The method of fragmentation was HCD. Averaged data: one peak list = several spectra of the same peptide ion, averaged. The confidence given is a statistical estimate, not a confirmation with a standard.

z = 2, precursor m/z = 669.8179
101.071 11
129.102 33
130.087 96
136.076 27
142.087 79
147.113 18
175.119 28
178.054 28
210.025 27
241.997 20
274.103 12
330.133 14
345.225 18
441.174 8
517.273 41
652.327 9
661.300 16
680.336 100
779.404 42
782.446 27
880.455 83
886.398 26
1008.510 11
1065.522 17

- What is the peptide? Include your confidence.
  GDTGQTVYGDAVR
P(correct): 0.99

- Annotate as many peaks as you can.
  immonium Q = 101.07, immonium Y = 136.08, y1 = 175.12, b3 = 274.10, y3 = 345.23, b5-H2O = 441.17, y5 = 517.27, p-NH3(2+) = 661.30, y6 = 680.34, y7 = 779.40, y8 = 880.46, y9 = 1008.51, y10 = 1065.52

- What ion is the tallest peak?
  m/z 680.336 is identified as y6, representing the last 6 residues (YGDAVR), charge 1+.

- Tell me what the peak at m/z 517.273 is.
  At m/z 517.273: y5, corresponding to the last 5 residues (GDAVR), charge 1+.